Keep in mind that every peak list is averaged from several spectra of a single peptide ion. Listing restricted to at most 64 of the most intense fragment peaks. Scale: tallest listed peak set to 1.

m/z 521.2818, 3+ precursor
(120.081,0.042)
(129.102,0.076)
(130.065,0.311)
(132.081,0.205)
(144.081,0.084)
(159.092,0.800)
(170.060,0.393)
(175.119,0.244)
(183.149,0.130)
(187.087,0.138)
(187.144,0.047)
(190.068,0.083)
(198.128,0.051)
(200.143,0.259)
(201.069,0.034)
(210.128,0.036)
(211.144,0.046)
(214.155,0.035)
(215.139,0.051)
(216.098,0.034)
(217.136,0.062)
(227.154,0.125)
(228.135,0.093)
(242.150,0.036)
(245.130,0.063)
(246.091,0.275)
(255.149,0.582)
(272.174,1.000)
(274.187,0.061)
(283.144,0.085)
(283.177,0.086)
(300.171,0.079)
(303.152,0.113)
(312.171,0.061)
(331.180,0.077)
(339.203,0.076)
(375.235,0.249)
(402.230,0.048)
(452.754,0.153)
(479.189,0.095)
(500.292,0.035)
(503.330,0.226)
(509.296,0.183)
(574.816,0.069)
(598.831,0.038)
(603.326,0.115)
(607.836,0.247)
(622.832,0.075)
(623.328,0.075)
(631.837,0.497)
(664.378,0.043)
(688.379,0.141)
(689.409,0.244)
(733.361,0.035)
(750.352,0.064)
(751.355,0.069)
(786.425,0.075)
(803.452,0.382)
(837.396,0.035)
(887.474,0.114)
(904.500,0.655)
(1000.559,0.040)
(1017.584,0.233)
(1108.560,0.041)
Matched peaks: {"imm W": 159.092, "y1": 175.119, "LT-CO internal": 187.144, "LT internal": 215.139, "TN internal": 216.098, "ML-CO internal": 217.136, "LGG internal": 228.135, "ML internal": 245.130, "GGM internal": 246.091, "a2": 272.174, "y2": 274.187, "b2": 300.171, "y3": 375.235, "y6++": 402.230, "y7++": 452.754, "y8-H2O++": 500.292, "y4": 503.330, "y8++": 509.296, "y9++": 574.816, "y10++": 603.326, "y11-H2O++": 622.832, "y11-NH3++": 623.328, "y11++": 631.837, "y12++": 688.379, "y5": 689.409, "y6-NH3": 786.425, "y6": 803.452, "y7-NH3": 887.474, "y7": 904.500, "y8-NH3": 1000.559, "y8": 1017.584}
Peptide candidates:
1) WLGGMLTNWKTVR (confidence 99%)
Modifications: none
Chemical formula: C72H112N20O17S
Intensity explained: 63%
Backbone bonds with an ion: 12 of 12
From protein: Small ribosomal subunit protein uS2 (rpsB, P0A7V0)
Protein positions: 96-108
Taxon: Escherichia coli
Residues whose order the peaks leave open: none

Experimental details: Species: Escherichia coli. The peptide ions were fragmented by HCD.